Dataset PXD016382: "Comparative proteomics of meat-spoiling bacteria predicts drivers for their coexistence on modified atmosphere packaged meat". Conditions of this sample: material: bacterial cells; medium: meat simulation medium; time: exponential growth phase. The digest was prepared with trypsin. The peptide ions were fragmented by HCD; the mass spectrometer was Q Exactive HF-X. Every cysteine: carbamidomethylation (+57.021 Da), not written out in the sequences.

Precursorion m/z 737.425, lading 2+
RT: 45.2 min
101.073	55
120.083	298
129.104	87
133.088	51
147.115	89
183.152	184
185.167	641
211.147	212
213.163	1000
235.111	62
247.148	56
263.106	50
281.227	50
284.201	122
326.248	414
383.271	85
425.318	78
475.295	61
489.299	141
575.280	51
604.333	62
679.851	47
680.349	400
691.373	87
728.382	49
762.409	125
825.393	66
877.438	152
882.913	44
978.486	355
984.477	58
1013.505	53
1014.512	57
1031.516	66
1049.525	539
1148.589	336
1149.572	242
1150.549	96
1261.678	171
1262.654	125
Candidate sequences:
#1 LVIVATDASENTIK (confidence 99%)
Modified residues: none; Matched intensity: 65%; Bonds covered: 10 of 13; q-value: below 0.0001; Neutral mass: 1472.835 Da; Stretches of unproven order: L1-V2, N11-I13
Marked peaks: 129.104 [y1-H2O]; 147.115 [y1]; 185.167 [a2]; 213.163 [b2]; 284.201 [internal-IVA]; 326.248 [b3]; 383.271 [internal-VIVA]; 425.318 [b4]; 475.295 [y4]; 604.333 [y5]; 691.373 [y6]; 762.409 [y7]; 877.438 [y8]; 978.486 [y9]; 1031.516 [y10-H2O]; 1049.525 [y10]; 1148.589 [y11]; 1261.678 [y12]